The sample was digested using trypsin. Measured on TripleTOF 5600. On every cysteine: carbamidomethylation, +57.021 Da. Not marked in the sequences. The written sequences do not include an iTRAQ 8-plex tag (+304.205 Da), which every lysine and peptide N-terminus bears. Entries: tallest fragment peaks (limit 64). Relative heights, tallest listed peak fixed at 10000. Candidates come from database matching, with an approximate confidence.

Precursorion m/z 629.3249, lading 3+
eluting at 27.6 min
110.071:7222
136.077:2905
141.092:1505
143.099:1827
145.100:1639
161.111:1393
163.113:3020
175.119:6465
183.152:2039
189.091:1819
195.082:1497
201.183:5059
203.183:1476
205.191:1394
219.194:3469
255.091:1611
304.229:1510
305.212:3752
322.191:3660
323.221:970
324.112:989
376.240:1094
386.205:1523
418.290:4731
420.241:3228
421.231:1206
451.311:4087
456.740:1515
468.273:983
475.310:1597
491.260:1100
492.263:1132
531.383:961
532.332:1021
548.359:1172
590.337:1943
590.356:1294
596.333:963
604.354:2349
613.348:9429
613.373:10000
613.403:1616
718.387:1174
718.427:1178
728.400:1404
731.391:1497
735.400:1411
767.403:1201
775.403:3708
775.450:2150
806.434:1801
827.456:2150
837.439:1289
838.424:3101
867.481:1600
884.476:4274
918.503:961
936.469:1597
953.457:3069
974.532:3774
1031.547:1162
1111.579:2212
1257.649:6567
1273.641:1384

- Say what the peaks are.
  175.119 [y_1 +R] | 613.373 [y_5] | 728.400 [y_6 +D] | 827.456 [y_7 +V] | 974.532 [y_8 +F] | 1111.579 [y_9 +H] | 418.290 [b_1 +L] | 475.310 [b_2 +G] | 590.337 [b_3 +D] | 718.387 [b_4 +Q] | 775.403 [b_5 +G] | 456.740 [b_6 2+ +H] | 1273.641 [b_9 +FVD] | 386.205 [y_3-NH3] | 596.333 [y_5-NH3] | 110.071 [imm H] | 305.212 [tag ion]

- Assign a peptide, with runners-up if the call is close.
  {"LGDQGHFVDPLIDR": "secure"}

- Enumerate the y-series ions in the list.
  y1, y5, y6, y7, y8 and y9.

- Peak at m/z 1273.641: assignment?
  The peak at m/z 1273.641 is the ion b_9, which here means the first 9 residues (LGDQGHFVD), charge 1+.